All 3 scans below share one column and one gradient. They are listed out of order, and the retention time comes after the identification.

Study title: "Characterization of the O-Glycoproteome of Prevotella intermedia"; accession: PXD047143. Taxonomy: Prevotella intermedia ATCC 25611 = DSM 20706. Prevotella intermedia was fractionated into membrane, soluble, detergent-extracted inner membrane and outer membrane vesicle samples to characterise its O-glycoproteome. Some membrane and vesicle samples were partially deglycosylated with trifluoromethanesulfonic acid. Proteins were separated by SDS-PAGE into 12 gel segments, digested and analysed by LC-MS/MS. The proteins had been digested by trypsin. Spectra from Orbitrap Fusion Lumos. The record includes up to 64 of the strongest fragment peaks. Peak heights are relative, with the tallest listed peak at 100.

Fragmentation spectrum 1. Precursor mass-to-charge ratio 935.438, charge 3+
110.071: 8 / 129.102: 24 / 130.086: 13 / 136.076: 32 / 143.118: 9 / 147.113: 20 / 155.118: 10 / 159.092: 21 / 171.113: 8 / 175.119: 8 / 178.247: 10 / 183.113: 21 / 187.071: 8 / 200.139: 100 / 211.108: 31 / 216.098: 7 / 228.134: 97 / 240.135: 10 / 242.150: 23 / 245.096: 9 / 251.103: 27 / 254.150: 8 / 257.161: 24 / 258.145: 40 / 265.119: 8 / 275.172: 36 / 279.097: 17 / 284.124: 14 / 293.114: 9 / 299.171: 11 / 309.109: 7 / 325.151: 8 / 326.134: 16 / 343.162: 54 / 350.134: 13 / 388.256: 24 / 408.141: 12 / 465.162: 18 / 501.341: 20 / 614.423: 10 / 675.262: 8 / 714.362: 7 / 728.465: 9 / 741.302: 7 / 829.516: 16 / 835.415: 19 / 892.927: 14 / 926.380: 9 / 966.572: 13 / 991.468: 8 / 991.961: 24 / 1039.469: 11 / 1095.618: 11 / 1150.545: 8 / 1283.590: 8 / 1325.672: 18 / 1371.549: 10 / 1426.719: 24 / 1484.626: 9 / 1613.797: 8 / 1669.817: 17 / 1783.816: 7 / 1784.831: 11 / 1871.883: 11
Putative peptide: NLDYEGIQSN(deam)GWTDDEHTNLLIQK
Match probability: 0.99
Assigned peaks: 110.07 is imm H | 129.10 is y(1)-H2O | 130.09 is y(1)-NH3 | 136.08 is imm Y | 143.12 is GI-CO internal | 147.11 is y(1) | 159.09 is imm W | 171.11 is GI internal | 187.07 is EG internal | 200.14 is a(2) | 211.11 is b(2)-NH3 | 216.10 is QS internal | 228.13 is b(2) | 242.15 is IQ internal | 251.10 is DY-CO internal | 257.16 is y(2)-H2O | 258.15 is y(2)-NH3 | 265.12 is YE-CO internal | 275.17 is y(2) | 279.10 is DY internal | 293.11 is YE internal | 299.17 is GIQ internal | 325.15 is b(3)-H2O | 326.13 is b(3)-NH3 | 343.16 is b(3) | 350.13 is YEG internal | 388.26 is y(3) | 408.14 is DYE internal | 465.16 is DYEG internal | 501.34 is y(4) | 614.42 is y(5) | 675.26 is b(6)-NH3 | 728.47 is y(6) | 829.52 is y(7) | 835.42 is y(14)++ | 892.93 is y(15)++ | 966.57 is y(8) | 991.47 is y(17)-H2O++ | 991.96 is y(17)-NH3++ | 1095.62 is y(9) | 1325.67 is y(11) | 1426.72 is y(12) | 1669.82 is y(14) | 1784.83 is y(15) | 1871.88 is y(16)
Elution time: 44.0 minutes

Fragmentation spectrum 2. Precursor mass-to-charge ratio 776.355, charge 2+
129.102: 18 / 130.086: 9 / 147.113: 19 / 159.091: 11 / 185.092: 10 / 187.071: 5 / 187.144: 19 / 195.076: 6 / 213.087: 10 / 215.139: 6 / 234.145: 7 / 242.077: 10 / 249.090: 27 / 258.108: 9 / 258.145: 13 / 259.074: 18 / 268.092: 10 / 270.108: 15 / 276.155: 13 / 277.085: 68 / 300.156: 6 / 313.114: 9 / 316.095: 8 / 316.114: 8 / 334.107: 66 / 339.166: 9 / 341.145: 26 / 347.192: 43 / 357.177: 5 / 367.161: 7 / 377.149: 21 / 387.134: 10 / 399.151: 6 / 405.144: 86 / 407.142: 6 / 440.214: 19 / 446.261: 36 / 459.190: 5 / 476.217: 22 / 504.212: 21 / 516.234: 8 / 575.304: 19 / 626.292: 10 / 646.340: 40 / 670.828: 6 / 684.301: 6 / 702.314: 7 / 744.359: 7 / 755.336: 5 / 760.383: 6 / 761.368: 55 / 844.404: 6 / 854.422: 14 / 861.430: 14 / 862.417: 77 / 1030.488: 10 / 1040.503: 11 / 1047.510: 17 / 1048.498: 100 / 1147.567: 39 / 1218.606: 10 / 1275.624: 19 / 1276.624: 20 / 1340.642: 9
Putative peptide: M(ox)EGAVWTN(deam)AEVAEK
Match probability: 0.98
Assigned peaks: 129.10 is y(1)-H2O | 130.09 is y(1)-NH3 | 147.11 is y(1) | 159.09 is imm W | 187.07 is EG internal | 213.09 is b(2)-CH4SO | 249.09 is a(2) | 258.11 is EGA internal | 258.15 is y(2)-H2O | 259.07 is b(2)-H2O | 270.11 is b(3)-CH4SO | 276.16 is y(2) | 277.09 is b(2) | 300.16 is AEV internal | 316.10 is b(3)-H2O | 316.11 is N(deam)AE internal | 334.11 is b(3) | 341.15 is b(4)-CH4SO | 347.19 is y(3) | 357.18 is EGAV internal | 377.15 is a(4) | 387.13 is b(4)-H2O | 405.14 is b(4) | 440.21 is b(5)-CH4SO | 446.26 is y(4) | 476.22 is a(5) | 504.21 is b(5) | 516.23 is y(9)-NH3++ | 575.30 is y(5) | 626.29 is b(6)-CH4SO | 646.34 is y(6) | 744.36 is precursor-CH4SO++ | 761.37 is y(7) | 844.40 is y(8)-H2O | 862.42 is y(8) | 1030.49 is y(9)-H2O | 1048.50 is y(9) | 1147.57 is y(10) | 1218.61 is y(11) | 1275.62 is y(12) | 1276.62 is y(12) isotope
Elution time: 32.8 minutes

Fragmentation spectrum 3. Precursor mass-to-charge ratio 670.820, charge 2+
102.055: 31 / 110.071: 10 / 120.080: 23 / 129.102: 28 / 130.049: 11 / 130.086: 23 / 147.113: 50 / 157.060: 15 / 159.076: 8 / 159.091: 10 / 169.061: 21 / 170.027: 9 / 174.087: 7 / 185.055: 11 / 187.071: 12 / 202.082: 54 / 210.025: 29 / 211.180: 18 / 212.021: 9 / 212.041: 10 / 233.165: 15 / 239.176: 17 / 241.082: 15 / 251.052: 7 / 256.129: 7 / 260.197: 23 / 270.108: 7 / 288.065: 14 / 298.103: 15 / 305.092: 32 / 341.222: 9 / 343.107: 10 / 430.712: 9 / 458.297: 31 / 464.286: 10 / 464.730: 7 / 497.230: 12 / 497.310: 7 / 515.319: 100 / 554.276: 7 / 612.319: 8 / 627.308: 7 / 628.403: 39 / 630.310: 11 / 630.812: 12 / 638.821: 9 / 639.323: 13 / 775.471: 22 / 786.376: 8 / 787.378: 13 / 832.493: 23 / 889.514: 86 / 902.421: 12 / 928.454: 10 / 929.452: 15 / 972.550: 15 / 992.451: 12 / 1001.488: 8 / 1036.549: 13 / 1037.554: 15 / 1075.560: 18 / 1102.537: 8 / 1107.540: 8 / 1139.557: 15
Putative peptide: SNCM(ox)GGFIGPTIK
Match probability: 0.99
Assigned peaks: 120.08 is imm F | 129.10 is y(1)-H2O | 130.09 is y(1)-NH3 | 147.11 is y(1) | 174.09 is a(2) | 185.06 is b(2)-NH3 | 202.08 is b(2) | 251.05 is CM(ox) internal | 256.13 is GPT internal | 260.20 is y(2) | 288.07 is b(3)-NH3 | 305.09 is b(3) | 458.30 is y(4) | 497.31 is y(5)-H2O | 515.32 is y(5) | 627.31 is y(12)++ | 628.40 is y(6) | 638.82 is precursor-CH4SO++ | 639.32 is precursor-CH4SO++ isotope | 775.47 is y(7) | 832.49 is y(8) | 889.51 is y(9) | 972.55 is y(10)-CH4SO | 1036.55 is y(10) | 1037.55 is y(10) isotope | 1075.56 is y(11)-CH4SO | 1139.56 is y(11)
Elution time: 36.8 minutes